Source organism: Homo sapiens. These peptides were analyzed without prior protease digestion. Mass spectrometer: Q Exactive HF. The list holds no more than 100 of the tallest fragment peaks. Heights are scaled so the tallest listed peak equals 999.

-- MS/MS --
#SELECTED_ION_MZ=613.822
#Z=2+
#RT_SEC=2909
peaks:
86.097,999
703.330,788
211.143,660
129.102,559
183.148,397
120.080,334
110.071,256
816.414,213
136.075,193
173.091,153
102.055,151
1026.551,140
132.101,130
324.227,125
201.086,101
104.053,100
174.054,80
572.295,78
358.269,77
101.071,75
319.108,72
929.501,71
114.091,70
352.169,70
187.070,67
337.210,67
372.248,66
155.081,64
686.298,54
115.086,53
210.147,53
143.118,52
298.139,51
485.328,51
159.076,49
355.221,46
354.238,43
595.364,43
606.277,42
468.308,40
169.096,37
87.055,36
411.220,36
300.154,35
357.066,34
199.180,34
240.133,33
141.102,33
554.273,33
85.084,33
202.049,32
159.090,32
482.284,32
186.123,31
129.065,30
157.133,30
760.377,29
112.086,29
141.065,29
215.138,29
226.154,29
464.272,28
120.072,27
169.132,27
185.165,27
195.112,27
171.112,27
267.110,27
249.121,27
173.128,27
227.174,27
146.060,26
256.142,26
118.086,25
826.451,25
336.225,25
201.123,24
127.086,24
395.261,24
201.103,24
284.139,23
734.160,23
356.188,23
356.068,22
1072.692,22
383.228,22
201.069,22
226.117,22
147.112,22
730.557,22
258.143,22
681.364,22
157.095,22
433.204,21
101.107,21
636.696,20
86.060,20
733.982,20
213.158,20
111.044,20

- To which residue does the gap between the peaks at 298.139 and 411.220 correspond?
  A residue mass of 113.084, that of leucine or isoleucine (L/I), matches the observed gap of 113.081.

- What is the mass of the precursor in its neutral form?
  A neutral mass of 1225.629 Da follows from (m/z − 1.00728) × 2.

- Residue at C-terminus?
  Residue: methionine (M).

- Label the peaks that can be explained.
  606.28,y4
703.33,y5
352.17,y5²⁺
816.41,y6
929.50,y7
1026.55,y8
201.09,b2
298.14,b3
411.22,b4
686.30,y5-NH3
173.09,a2
383.23,a4
324.23,int. PLL
86.10,imm(L/I)
87.06,imm(N)
102.06,imm(E)
104.05,imm(M)
112.09,imm(R-NH3)
159.09,imm(W)

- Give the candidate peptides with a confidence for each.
  AEPLLPWNRM
Confidence in the match: 0.99

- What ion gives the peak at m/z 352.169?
  m/z 352.169 is assigned as y5²⁺, that is, the last 5 residues (PWNRM), charge 2+.

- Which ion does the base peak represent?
  The peak at m/z 86.097 is assigned to imm(L/I), which represents the immonium ion of leucine or isoleucine.